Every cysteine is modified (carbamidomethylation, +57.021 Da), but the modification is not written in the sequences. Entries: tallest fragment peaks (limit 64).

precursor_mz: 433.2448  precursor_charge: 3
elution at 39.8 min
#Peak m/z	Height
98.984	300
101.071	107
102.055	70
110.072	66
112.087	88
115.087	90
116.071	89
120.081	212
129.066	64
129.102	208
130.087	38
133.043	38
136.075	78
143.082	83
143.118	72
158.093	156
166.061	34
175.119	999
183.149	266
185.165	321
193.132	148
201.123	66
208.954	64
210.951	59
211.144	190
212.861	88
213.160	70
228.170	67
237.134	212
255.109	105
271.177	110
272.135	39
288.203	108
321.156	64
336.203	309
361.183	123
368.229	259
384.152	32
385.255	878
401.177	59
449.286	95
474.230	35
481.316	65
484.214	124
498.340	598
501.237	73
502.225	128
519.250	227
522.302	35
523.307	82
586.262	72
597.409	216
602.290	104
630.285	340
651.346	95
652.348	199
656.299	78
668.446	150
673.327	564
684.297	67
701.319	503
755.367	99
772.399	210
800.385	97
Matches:
#1 DRETQAVLPLR | 99%
Monoisotopic mass: 1296.7150 Da
Error: -1.9 ppm
Share of listed intensity explained: 67%
Protein: DNA topoisomerase 4 subunit B (parE, N0B6T4)
Residues: 470-480
Explained peaks: {"imm Q": 101.071, "imm E": 102.055, "imm R-17": 112.087, "y1-17": 158.093, "y1": 175.119, "LP-28 internal": 183.149, "VL-28 internal": 185.165, "y3(2+)": 193.132, "LP internal": 211.144, "VL internal": 213.160, "b2-17": 255.109, "y2-17": 271.177, "b2": 272.135, "y2": 288.203, "y3-17": 368.229, "b3-17": 384.152, "y3": 385.255, "b3": 401.177, "a4": 474.230, "y4-17": 481.316, "b4-18": 484.214, "y4": 498.340, "b4": 502.225, "y5": 597.409, "a5": 602.290, "b5": 630.285, "y6": 668.446, "a6": 673.327, "b6-17": 684.297, "b6": 701.319, "a7": 772.399, "b7": 800.385}

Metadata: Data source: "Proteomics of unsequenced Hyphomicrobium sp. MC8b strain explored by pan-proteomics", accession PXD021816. The sample under study is from Hyphomicrobium sp. MC8b. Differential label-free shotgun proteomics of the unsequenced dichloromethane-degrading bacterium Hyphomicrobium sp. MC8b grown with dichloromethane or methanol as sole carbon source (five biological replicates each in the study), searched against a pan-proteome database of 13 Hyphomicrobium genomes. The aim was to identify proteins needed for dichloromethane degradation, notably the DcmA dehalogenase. The sample: strain: MC8b; material: cells; medium: mineral minimal medium; time: exponential phase; genome: PRJEB40967. For digestion, trypsin was used. MS instrument: Q Exactive HF.